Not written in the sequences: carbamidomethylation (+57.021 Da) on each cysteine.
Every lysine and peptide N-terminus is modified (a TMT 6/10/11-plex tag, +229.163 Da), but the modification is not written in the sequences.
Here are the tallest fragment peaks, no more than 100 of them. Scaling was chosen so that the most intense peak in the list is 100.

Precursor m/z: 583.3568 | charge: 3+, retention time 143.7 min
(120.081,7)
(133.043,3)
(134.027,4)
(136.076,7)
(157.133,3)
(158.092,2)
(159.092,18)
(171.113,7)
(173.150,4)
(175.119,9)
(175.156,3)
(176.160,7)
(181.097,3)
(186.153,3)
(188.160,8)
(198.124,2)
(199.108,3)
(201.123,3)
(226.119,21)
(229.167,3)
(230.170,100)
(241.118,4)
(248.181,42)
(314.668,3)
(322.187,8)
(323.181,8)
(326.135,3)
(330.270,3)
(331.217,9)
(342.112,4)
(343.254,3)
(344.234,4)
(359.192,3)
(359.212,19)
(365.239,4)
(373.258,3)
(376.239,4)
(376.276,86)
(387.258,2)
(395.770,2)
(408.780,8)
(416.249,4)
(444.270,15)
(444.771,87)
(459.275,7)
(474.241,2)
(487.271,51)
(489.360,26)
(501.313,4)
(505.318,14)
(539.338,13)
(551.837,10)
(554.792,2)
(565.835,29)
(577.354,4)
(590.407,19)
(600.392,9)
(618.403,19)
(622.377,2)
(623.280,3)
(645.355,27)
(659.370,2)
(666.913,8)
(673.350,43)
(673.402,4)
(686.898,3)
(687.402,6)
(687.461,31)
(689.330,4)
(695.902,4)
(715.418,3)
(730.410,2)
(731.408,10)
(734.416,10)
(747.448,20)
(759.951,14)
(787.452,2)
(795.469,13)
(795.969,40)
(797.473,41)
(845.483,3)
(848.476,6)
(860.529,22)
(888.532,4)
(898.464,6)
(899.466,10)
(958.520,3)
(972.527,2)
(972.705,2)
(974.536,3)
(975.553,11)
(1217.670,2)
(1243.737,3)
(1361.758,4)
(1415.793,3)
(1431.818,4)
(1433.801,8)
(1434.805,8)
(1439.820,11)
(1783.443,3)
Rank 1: WKDIELEK, probability 0.99
Mods: only the fixed ones | Mass error: -0.2 ppm | Cleavages seen: 7 of 7 | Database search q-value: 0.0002 | Species: Homo sapiens | Neutral mass: 1747.049 Da | Order taken from the database: none
Annotation: [(159.092, "immonium W"), (230.170, "cleaved tag"), (376.276, "y1"), (387.258, "b2^2"), (416.249, "b1"), (444.771, "b3^2"), (501.313, "b4^2"), (505.318, "y2"), (565.835, "b5^2"), (577.354, "precursor-18^3"), (600.392, "y3-18"), (618.403, "y3"), (622.377, "b6^2"), (666.913, "y7^2"), (686.898, "b7^2"), (715.418, "internal KDIE"), (747.448, "y4"), (860.529, "y5"), (888.532, "b3"), (975.553, "y6"), (1243.737, "b6")]

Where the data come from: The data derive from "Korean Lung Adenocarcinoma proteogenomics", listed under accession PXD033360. The specimen is from Homo sapiens. Sample details: material: lung tissue; clinical group: never-smoker lung adenocarcinoma without EGFR or ALK alteration; extract: tryptic peptides, high-pH reversed-phase fraction, global proteome; fraction: 10. Digestion protease: trypsin. Recorded with HCD fragmentation (instrument: Q Exactive).